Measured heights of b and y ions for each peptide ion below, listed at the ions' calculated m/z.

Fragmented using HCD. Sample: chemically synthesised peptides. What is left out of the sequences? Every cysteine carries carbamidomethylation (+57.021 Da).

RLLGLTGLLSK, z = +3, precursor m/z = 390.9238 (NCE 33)
    147.1128 [25.00] <y1>
    234.1448 [40.99] <y2>
    270.1924 [17.00] <b2>
    347.2289 [33.01] <y3>
    383.2765 [8.00] <b3>
    440.2980 [100.00] <b4>
    460.3130 [8.00] <y4>
    517.3344 [31.01] <y5>
    553.3820 [35.01] <b5>
    618.3821 [18.01] <y6>
    711.4512 [8.00] <b7>

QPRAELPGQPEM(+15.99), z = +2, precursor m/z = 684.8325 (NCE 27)
    166.0532 [13.00] <y1>
    295.0958 [3.00] <y2>
    392.1486 [100.00] <y3>
    489.2618 [3.00] <b9(2+)>
    582.2994 [6.00] <b5>
    602.3094 [1.00] <b11(2+)>
    674.2814 [23.00] <y6>
    695.3835 [25.00] <b6>
    787.3655 [2.00] <y7>
    849.4577 [4.00] <b8>
    977.5163 [73.00] <b9>
    1203.6117 [4.00] <b11>

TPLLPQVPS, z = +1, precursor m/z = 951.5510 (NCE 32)
    199.1077 [9.09] <b2>
    203.1026 [13.64] <y2>
    302.1711 [25.00] <y3>
    312.1918 [100.00] <b3>
    425.2758 [68.16] <b4>
    527.2824 [81.84] <y5>
    650.3872 [31.81] <b6>
    749.4556 [65.92] <b7>

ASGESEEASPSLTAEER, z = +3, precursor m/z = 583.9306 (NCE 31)
    159.0764 [74.02] <b2>
    175.1190 [21.00] <y1>
    216.0979 [3.00] <b3>
    303.1481 [7.00] <y5(2+)>
    304.1616 [33.01] <y2>
    345.1405 [8.00] <b4>
    433.2041 [22.00] <y3>
    451.7325 [7.00] <y8(2+)>
    504.2412 [54.98] <y4>
    605.2889 [100.00] <y5>
    690.2577 [4.00] <b7>
    718.3730 [29.00] <y6>
    805.4050 [52.00] <y7>
    902.4578 [12.00] <y8>
    989.4898 [10.00] <y9>
    1060.5270 [13.00] <y10>
    1189.5696 [6.00] <y11>
    1318.6121 [3.00] <y12>

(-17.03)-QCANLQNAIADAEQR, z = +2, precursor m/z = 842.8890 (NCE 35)
    175.1190 [47.00] <y1>
    272.0699 [89.99] <b2>
    303.1775 [49.00] <y2>
    343.1071 [54.98] <b3>
    432.2201 [13.00] <y3>
    457.1500 [70.02] <b4>
    503.2572 [91.02] <y4>
    570.2341 [95.02] <b5>
    618.2842 [35.01] <y5>
    689.3213 [100.00] <y6>
    802.4053 [66.02] <y7>
    873.4424 [50.98] <y8>
    883.3727 [45.00] <b8>
    987.4854 [83.98] <y9>
    1115.5439 [68.99] <y10>
    1228.6281 [17.00] <y11>

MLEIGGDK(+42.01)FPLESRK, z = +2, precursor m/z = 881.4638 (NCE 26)
    147.1128 [2.00] <y1>
    245.1318 [33.01] <b2>
    303.2139 [2.00] <y2>
    374.1744 [81.98] <b3>
    390.2459 [23.00] <y3>
    487.2585 [10.00] <b4>
    519.2885 [11.00] <y4>
    523.8033 [4.00] <y8(2+)>
    544.2800 [4.00] <b5>
    601.3014 [4.00] <b6>
    609.8275 [5.00] <y10(2+)>
    632.3726 [4.00] <y5>
    638.3383 [23.00] <y11(2+)>
    694.8802 [58.01] <y12(2+)>
    716.3284 [11.00] <b7>
    729.4254 [83.98] <y6>
    759.4016 [46.00] <y13(2+)>
    808.4111 [2.00] <b14(2+)>
    815.9436 [16.00] <y14(2+)>
    876.4938 [28.00] <y7>
    886.4339 [11.00] <b8>
    1033.5023 [12.00] <b9>
    1046.5994 [29.00] <y8>
    1161.6262 [10.00] <y9>
    1218.6477 [26.00] <y10>
    1275.6692 [100.00] <y11>
    1372.6818 [4.00] <b12>
    1388.7533 [25.00] <y12>
    1517.7958 [14.00] <y13>

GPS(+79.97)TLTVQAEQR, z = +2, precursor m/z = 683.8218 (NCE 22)
    155.0815 [3.00] <b2>
    175.1190 [7.00] <y1>
    303.1775 [11.00] <y2>
    322.0799 [9.00] <b3>
    423.1275 [7.00] <b4>
    432.2201 [14.00] <y3>
    503.2572 [34.01] <y4>
    536.2116 [10.00] <b5>
    631.3158 [71.00] <y5>
    637.2593 [12.00] <b6>
    730.3842 [52.98] <y6>
    736.3277 [11.00] <b7>
    831.4319 [100.00] <y7>
    864.3863 [7.00] <b8>
    935.4234 [6.00] <b9>
    944.5160 [37.01] <y8>
    1045.5636 [15.00] <y9>
    1064.4659 [3.00] <b10>
    1212.5620 [5.00] <y10>

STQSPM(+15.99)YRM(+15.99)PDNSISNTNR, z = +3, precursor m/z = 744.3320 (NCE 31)
    175.1190 [13.05] <y1>
    189.0870 [17.40] <b2>
    317.1456 [10.14] <b3>
    390.2096 [4.35] <y3>
    404.1776 [14.49] <b4>
    504.2525 [8.70] <y4>
    559.2653 [2.90] <y10(2+)>
    591.2845 [49.27] <y5>
    704.3686 [18.84] <y6>
    710.8335 [10.14] <y12(2+)>
    791.4006 [18.84] <y7>
    792.3652 [13.05] <y13(2+)>
    811.3291 [2.90] <b7>
    865.8829 [10.14] <y14(2+)>
    905.4435 [31.88] <y8>
    914.4092 [100.00] <y15(2+)>
    957.9253 [82.62] <y16(2+)>
    1020.4705 [2.90] <y9>
    1021.9546 [24.63] <y17(2+)>
    1117.5232 [11.60] <y10>

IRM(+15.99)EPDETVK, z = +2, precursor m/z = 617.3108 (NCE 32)
    147.1128 [100.00] <y1>
    246.1812 [47.00] <y2>
    347.2289 [28.00] <y3>
    379.6787 [8.00] <b6(2+)>
    444.2000 [10.00] <b7(2+)>
    476.2715 [50.00] <y4>
    494.7238 [16.00] <b8(2+)>
    546.2704 [24.00] <b4>
    688.3512 [25.00] <y6>
    758.3502 [39.99] <b6>
    887.3928 [20.00] <b7>
    964.4292 [11.00] <y8>
    988.4404 [43.99] <b8>
    1087.5088 [39.99] <b9>

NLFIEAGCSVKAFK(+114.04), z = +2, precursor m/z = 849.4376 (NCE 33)
    228.1343 [48.00] <b2>
    261.1557 [49.00] <y1>
    375.2027 [100.00] <b3>
    408.2242 [21.00] <y2>
    479.2613 [12.00] <y3>
    488.2867 [10.00] <b4>
    607.3562 [28.00] <y4>
    617.3293 [13.00] <b5>
    793.4567 [10.00] <y6>
    953.4873 [11.00] <y7>
    1010.5088 [54.00] <y8>
    1081.5459 [41.99] <y9>
    1210.5885 [58.98] <y10>
    1323.6726 [42.99] <y11>
    1470.7410 [17.00] <y12>

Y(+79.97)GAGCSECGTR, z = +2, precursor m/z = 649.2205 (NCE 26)
    175.1190 [10.00] <y1>
    276.1666 [5.00] <y2>
    301.0584 [58.98] <b2>
    333.1881 [23.00] <y3>
    372.0955 [36.01] <b3>
    429.1170 [15.00] <b4>
    435.1656 [8.00] <y7(2+)>
    463.6764 [9.00] <y8(2+)>
    493.2188 [35.01] <y4>
    499.1949 [37.99] <y9(2+)>
    527.7057 [23.00] <y10(2+)>
    589.1476 [18.99] <b5>
    622.2614 [23.00] <y5>
    676.1796 [3.00] <b6>
    709.2933 [72.02] <y6>
    805.2222 [6.00] <b7>
    869.3240 [37.99] <y7>
    926.3455 [100.00] <y8>
    965.2529 [5.00] <b8>
    997.3826 [11.00] <y9>
    1022.2744 [1.00] <b9>
    1054.4041 [4.00] <y10>
    1123.3220 [2.00] <b10>

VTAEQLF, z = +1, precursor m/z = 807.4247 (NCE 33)
    166.0863 [83.79] <y1>
    201.1234 [47.29] <b2>
    272.1605 [28.37] <b3>
    279.1703 [27.03] <y2>
    401.2031 [100.00] <b4>
    407.2289 [39.18] <y3>
    529.2617 [74.32] <b5>
    607.3086 [5.40] <y5>
    642.3457 [37.84] <b6>

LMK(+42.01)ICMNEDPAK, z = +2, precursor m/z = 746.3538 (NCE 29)
    147.1128 [7.00] <y1>
    218.1499 [3.00] <y2>
    245.1318 [9.00] <b2>
    315.2027 [41.99] <y3>
    415.2374 [79.98] <b3>
    430.2296 [10.00] <y4>
    528.3214 [7.00] <b4>
    559.2722 [5.00] <y5>
    624.2916 [24.00] <y10(2+)>
    673.3151 [12.00] <y6>
    689.8118 [9.00] <y11(2+)>
    804.3557 [21.00] <y7>
    964.3863 [100.00] <y8>
    1077.4703 [73.00] <y9>
    1177.5050 [1.00] <b9>
    1247.5759 [38.99] <y10>
    1378.6163 [4.00] <y11>

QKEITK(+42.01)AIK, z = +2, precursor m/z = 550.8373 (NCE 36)
    147.1128 [60.99] <y1>
    257.1608 [15.00] <b2>
    260.1969 [26.00] <y2>
    301.6972 [1.00] <y5(2+)>
    331.2340 [32.01] <y3>
    385.7240 [4.00] <b6(2+)>
    386.2034 [10.00] <b3>
    477.7846 [18.01] <b8(2+)>
    499.2875 [7.00] <b4>
    501.3395 [33.01] <y4>
    600.3351 [10.00] <b5>
    602.3872 [56.01] <y5>
    715.4713 [40.99] <y6>
    770.4407 [15.00] <b6>
    841.4778 [34.01] <b7>
    844.5139 [100.00] <y7>
    954.5618 [18.01] <b8>